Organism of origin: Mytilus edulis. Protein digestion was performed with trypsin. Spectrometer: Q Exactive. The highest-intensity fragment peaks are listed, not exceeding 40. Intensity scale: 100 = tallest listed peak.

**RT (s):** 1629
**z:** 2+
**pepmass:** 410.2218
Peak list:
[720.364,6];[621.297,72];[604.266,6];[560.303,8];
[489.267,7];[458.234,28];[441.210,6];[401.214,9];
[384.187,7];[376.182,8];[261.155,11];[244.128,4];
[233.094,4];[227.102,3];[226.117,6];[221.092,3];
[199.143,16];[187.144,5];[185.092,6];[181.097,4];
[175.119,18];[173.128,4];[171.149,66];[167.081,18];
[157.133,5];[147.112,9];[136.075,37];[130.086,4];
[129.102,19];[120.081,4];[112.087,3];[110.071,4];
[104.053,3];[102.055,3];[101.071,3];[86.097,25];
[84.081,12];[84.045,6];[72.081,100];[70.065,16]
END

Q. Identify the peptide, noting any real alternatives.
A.
1. VVYGPER (confident, 99%)

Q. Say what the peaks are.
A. {"y1 +R": 175.119, "y3 +PE": 401.214, "y4 +G": 458.234, "y5 +Y": 621.297, "y6 +V": 720.364, "b2 +VV": 199.143, "y3-NH3": 384.187, "y4-NH3": 441.210, "y5-NH3": 604.266, "a2": 171.149, "internal YG": 221.092, "internal PE": 227.102, "imm. P": 70.065, "imm. V": 72.081, "imm. E-H2O": 84.045, "imm. E": 102.055, "imm. R-NH3": 112.087, "imm. Y": 136.075}

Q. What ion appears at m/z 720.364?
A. The peak at m/z 720.364 is assigned to y6, which represents the last 6 residues (VYGPER), charge 1+.

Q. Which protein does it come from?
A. Major vault protein (MEDL_1285, A0A8S3PSE1), residues 71 to 77; number of other genes with the same peptide: 1.

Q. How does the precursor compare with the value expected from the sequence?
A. Calculated m/z 410.2216 implies an error of +0.5 ppm.